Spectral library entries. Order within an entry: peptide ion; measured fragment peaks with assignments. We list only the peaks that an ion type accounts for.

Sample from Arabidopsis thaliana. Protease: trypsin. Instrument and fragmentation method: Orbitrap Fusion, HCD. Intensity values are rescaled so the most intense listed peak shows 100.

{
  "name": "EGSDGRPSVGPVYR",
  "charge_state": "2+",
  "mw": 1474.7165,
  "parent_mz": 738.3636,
  "peak_list": [[112.086,1,"imm. R-17"],[136.075,4,"imm. Y"],[158.092,2,"y1-17"],[169.060,1,"b2-18"],[175.118,15,"y1"],[187.070,1,"b2"],[214.128,1,"int GR"],[254.149,1,"int VGP"],[256.093,1,"b3-18"],[321.155,8,"y2-17"],[338.182,3,"y2"],[371.120,2,"b4-18"],[389.133,1,"b4"],[437.744,3,"y8^2"],[507.280,2,"y9-17^2"],[511.241,1,"b11-18^2"],[515.795,2,"y9^2"],[520.242,2,"b11^2"],[534.304,2,"y4"],[544.303,100,"y10^2"],[574.300,2,"y5-17"],[584.242,1,"b6-18"],[585.226,2,"b6-17"],[591.324,9,"y5"],[592.802,1,"y11-18^2"],[601.820,2,"y11^2"],[602.252,12,"b6"],[664.836,1,"y13-18^2"],[665.339,2,"y13-17^2"],[673.843,36,"y13^2"],[690.387,3,"y6"],[729.360,79,"precursor-18^2"],[777.423,2,"y7"],[856.465,1,"y8-18"],[867.407,2,"b9-18"],[874.477,53,"y8"],[885.403,2,"b9"],[924.423,2,"b10-18"],[942.429,7,"b10"],[1070.570,3,"y10-17"],[1110.551,5,"a12"],[1120.538,2,"b12-18"],[1138.549,7,"b12"],[1185.599,2,"y11-17"],[1273.619,4,"a13"],[1301.610,7,"b13"]]
}
Posterior probability: 99%

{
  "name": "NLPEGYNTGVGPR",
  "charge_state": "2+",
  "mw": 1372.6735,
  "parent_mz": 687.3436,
  "peak_list": [[175.118,8,"y1"],[200.139,100,"a2"],[228.134,13,"b2"],[485.282,27,"y5"],[573.782,32,"y11^2"],[586.331,15,"y6"],[700.375,26,"y7"],[920.458,51,"y9"],[1049.496,19,"y10"],[1129.535,9,"y11-17"],[1146.552,34,"y11"]]
}
Posterior probability: 99%